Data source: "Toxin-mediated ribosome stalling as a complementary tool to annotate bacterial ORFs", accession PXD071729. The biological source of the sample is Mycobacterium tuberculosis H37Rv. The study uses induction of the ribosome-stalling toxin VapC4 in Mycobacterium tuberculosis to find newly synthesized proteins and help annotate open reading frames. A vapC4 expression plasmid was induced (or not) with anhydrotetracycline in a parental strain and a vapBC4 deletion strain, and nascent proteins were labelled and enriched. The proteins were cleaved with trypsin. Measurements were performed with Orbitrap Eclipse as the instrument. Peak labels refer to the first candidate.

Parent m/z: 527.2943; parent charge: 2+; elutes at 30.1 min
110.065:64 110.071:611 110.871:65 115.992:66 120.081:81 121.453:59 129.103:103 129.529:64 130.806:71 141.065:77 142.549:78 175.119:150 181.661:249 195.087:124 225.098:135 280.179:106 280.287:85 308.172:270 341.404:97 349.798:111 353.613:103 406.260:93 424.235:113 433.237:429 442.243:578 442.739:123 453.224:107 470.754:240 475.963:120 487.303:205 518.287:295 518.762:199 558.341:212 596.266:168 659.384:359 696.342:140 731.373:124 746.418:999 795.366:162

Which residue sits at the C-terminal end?
Arginine (R).

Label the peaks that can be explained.
y1 175.119; y5 487.303; y6 558.341; y7 659.384; y8 746.418; y9²⁺ 442.243; y10²⁺ 470.754; b3 308.172; y9-H2O²⁺ 433.237; a3 280.179; prec-H2O²⁺ 518.287; internal GH 195.087; internal HS 225.098; imm H 110.071

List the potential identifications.
LGHSTAGAALR (99%)

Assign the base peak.
The ion at m/z 746.418 is y8, corresponding to the last 8 residues (STAGAALR), charge 1+.

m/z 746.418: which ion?
mz=746.418; ion=y8; description=the last 8 residues (STAGAALR), charge 1+

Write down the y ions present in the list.
y1, y5, y6, y7, y8, y9 and y10.

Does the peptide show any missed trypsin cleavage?
The peptide contains none.